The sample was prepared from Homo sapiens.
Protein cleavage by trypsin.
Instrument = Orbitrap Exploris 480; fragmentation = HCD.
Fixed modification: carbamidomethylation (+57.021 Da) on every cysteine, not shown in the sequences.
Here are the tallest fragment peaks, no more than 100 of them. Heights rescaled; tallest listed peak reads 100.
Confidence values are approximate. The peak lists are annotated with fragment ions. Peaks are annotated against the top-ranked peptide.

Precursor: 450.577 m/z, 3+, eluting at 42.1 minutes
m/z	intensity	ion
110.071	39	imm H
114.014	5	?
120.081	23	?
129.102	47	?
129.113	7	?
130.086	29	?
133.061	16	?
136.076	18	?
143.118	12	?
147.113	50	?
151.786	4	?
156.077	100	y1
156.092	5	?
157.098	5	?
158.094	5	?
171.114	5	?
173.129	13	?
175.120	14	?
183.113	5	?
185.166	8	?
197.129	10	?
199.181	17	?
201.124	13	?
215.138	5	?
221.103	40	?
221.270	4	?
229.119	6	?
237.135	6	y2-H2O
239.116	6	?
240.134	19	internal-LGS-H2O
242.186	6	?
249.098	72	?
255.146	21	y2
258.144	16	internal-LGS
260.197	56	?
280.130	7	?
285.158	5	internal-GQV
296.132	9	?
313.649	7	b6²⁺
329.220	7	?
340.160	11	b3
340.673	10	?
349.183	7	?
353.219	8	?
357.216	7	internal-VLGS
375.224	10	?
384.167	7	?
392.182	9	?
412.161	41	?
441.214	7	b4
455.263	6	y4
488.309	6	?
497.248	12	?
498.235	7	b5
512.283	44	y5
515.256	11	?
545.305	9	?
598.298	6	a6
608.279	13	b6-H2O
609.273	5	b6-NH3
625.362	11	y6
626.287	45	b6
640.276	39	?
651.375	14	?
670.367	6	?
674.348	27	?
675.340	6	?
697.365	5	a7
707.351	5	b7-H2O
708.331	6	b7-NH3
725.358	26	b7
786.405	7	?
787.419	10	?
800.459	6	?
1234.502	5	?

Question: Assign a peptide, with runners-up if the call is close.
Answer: TTHTGQVLGSLVH
Confidence: 0.99
Other possibilities: none found

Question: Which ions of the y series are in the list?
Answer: y1, y2, y4, y5 and y6.

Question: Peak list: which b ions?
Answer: b3, b4, b5, b6 and b7.

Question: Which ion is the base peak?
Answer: The signal at m/z 156.077 corresponds to y1, namely the last residue (H), charge 1+.